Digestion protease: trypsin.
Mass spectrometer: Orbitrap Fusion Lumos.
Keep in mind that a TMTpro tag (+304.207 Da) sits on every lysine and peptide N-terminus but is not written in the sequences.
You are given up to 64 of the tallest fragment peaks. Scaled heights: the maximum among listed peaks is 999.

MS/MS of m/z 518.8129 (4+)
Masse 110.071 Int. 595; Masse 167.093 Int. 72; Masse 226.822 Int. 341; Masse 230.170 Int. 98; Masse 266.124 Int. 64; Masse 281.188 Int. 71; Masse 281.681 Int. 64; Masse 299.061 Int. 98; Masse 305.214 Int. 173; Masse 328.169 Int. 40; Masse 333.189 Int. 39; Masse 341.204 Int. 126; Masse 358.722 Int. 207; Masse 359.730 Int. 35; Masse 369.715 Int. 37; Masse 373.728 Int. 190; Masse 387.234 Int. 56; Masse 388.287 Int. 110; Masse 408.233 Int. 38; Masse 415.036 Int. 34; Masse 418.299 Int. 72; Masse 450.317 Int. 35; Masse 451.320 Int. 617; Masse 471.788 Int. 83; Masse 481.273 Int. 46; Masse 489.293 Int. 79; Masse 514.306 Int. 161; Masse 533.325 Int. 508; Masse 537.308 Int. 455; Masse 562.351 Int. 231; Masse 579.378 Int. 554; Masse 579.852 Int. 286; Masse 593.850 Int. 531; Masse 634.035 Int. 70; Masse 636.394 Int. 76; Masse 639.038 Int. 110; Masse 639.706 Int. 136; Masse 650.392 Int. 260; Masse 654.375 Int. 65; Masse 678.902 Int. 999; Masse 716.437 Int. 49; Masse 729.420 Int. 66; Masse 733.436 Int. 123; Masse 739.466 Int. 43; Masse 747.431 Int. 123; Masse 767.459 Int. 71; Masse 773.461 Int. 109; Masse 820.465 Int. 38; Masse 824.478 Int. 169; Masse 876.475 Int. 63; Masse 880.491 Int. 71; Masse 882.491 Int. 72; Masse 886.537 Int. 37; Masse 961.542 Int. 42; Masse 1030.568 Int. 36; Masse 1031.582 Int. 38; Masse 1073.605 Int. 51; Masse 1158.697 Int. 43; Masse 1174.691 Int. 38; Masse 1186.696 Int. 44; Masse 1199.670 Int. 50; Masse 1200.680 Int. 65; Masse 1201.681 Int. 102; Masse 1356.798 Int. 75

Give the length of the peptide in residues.
The peptide has 13 residues.

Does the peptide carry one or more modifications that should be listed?
No, there is none to report.

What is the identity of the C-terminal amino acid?
Lysine, K.

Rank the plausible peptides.
LDGRPVMIIGHQK (high)

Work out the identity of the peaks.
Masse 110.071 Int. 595 H immonium; Masse 167.093 Int. 72 ?; Masse 226.822 Int. 341 ?; Masse 230.170 Int. 98 ?; Masse 266.124 Int. 64 int. HQ; Masse 281.188 Int. 71 ?; Masse 281.681 Int. 64 y2-NH3^2; Masse 299.061 Int. 98 ?; Masse 305.214 Int. 173 whole tag; Masse 328.169 Int. 40 int. PVM; Masse 333.189 Int. 39 ?; Masse 341.204 Int. 126 ?; Masse 358.722 Int. 207 y3^2; Masse 359.730 Int. 35 ?; Masse 369.715 Int. 37 ?; Masse 373.728 Int. 190 b4^2; Masse 387.234 Int. 56 y4^2; Masse 388.287 Int. 110 ?; Masse 408.233 Int. 38 ?; Masse 415.036 Int. 34 ?; Masse 418.299 Int. 72 b1; Masse 450.317 Int. 35 ?; Masse 451.320 Int. 617 y1; Masse 471.788 Int. 83 b6^2; Masse 481.273 Int. 46 ?; Masse 489.293 Int. 79 ?; Masse 514.306 Int. 161 precursor-H2O^4; Masse 533.325 Int. 508 b2; Masse 537.308 Int. 455 b7^2; Masse 562.351 Int. 231 a3; Masse 579.378 Int. 554 y2; Masse 579.852 Int. 286 ?; Masse 593.850 Int. 531 b8^2; Masse 634.035 Int. 70 ?; Masse 636.394 Int. 76 ?; Masse 639.038 Int. 110 ?; Masse 639.706 Int. 136 ?; Masse 650.392 Int. 260 b9^2; Masse 654.375 Int. 65 ?; Masse 678.902 Int. 999 b10^2; Masse 716.437 Int. 49 y3; Masse 729.420 Int. 66 b4-NH3; Masse 733.436 Int. 123 y10-NH3^2; Masse 739.466 Int. 43 ?; Masse 747.431 Int. 123 b11^2; Masse 767.459 Int. 71 ?; Masse 773.461 Int. 109 y4; Masse 820.465 Int. 38 ?; Masse 824.478 Int. 169 ?; Masse 876.475 Int. 63 ?; Masse 880.491 Int. 71 ?; Masse 882.491 Int. 72 ?; Masse 886.537 Int. 37 y5; Masse 961.542 Int. 42 ?; Masse 1030.568 Int. 36 ?; Masse 1031.582 Int. 38 ?; Masse 1073.605 Int. 51 b7; Masse 1158.697 Int. 43 a8; Masse 1174.691 Int. 38 ?; Masse 1186.696 Int. 44 b8; Masse 1199.670 Int. 50 ?; Masse 1200.680 Int. 65 ?; Masse 1201.681 Int. 102 ?; Masse 1356.798 Int. 75 b10

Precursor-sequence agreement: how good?
Compared with the calculated m/z (518.8128), the error amounts to +0.2 ppm.

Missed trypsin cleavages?
Zero missed sites.

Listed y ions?
y1, y2, y3, y4 and y5.